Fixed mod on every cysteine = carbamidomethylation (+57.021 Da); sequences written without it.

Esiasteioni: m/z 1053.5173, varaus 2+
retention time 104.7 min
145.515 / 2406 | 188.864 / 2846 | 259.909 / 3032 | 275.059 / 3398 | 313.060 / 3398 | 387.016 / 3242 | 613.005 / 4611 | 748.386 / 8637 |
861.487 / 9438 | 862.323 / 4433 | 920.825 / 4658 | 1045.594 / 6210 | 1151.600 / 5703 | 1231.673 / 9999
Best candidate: ATVEGCEQADAILFGSVGGPK, weak
Precursor neutral mass: 2105.020 Da
What each peak is:
y8: 748.386
y9 +L: 861.487
y11 +AI: 1045.594
y13 +AD: 1231.673

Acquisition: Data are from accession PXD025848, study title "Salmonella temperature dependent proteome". The sample is from Salmonella enterica subsp. enterica serovar Typhimurium str. 14028S. The study examines how Salmonella Typhimurium adapts its proteome to growth outside the host, combining nutrient-rich (LB) or minimal (PCN) medium with growth temperatures from 8 °C to 37 °C. Whole-cell lysates of wild-type cultures at late-log phase were analysed by label-free quantification, with three biological replicates per condition. Each lower temperature was compared with 37 °C in the same medium. The enzyme used for digestion was trypsin. The experiment used Q Exactive as its mass spectrometer.